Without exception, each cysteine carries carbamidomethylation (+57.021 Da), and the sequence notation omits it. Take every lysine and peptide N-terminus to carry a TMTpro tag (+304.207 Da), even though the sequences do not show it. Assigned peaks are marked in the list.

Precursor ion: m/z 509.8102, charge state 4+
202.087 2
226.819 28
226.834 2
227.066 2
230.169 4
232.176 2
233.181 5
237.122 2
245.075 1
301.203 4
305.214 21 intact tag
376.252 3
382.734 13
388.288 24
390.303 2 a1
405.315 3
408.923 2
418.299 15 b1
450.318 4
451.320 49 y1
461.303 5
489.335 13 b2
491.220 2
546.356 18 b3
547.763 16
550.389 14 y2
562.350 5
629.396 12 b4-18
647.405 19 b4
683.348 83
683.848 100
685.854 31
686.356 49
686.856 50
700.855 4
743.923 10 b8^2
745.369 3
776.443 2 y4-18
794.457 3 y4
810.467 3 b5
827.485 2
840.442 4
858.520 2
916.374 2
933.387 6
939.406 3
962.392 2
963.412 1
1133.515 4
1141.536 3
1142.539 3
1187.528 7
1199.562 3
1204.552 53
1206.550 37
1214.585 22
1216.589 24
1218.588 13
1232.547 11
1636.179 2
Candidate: LAGTYKEDVK, probability 0.99
PTMs: only the fixed ones | Chemical formula: C74[13C]21H157N15[15N]6O26 | Backbone bonds with an ion: 8 of 9 | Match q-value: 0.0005 | From protein: Dienelactone hydrolase family protein (Bd0982, Q6MP81) | Protein positions: 101-110 | Precursor neutral mass: 2035.212 Da

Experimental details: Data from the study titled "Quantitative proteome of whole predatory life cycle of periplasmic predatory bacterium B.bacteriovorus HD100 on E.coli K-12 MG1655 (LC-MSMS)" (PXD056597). Biological source: Bdellovibrio bacteriovorus HD100. Digestion: trypsin. The instrument in this experiment was Orbitrap Fusion Lumos.